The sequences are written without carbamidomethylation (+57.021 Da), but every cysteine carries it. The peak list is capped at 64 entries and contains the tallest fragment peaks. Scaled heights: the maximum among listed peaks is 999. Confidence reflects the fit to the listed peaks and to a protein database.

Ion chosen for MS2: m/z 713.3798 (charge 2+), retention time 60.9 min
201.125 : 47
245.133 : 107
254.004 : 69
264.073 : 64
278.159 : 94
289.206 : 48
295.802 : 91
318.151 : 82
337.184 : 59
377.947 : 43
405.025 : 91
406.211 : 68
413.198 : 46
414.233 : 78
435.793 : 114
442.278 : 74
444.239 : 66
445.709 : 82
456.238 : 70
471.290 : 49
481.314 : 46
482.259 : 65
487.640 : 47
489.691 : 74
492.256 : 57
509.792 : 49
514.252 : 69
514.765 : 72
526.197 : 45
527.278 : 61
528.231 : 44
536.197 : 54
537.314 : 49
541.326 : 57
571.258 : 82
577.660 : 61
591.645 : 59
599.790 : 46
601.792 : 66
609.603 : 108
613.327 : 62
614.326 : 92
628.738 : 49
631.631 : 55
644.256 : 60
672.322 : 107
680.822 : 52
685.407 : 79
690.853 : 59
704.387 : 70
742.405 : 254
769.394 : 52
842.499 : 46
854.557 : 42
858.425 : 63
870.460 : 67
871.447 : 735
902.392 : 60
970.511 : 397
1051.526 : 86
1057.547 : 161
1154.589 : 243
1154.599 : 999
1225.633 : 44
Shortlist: {"LSAPSVEDEPLLR": 0.99}
Modifications: none; Calculated monoisotopic mass: 1424.7511 Da; Matched intensity: 44%; Bond coverage: 6 of 12; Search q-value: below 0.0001; Taxon: Bos taurus; Observed mass: 1424.745 Da
Fragment annotation:
- 201.125: b2
- 413.198: int. PSVE
- 456.238: b5
- 481.314: y4-NH3
- 528.231: int. PSVED
- 613.327: y11++
- 742.405: y6
- 871.447: y7
- 970.511: y8
- 1057.547: y9
- 1154.599: y10
- 1225.633: y11

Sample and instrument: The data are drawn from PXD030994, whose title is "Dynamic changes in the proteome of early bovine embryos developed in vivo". This sample is of Bos taurus origin. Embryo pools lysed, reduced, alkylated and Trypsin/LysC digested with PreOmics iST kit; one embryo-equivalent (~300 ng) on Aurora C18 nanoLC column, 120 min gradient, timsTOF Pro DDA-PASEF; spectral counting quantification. The sample: strain: Holstein (donor dams); material: pooled embryos; setting: developed in vivo; time: blastocyst. Cleaved with trypsin. Data were collected on timsTOF Pro.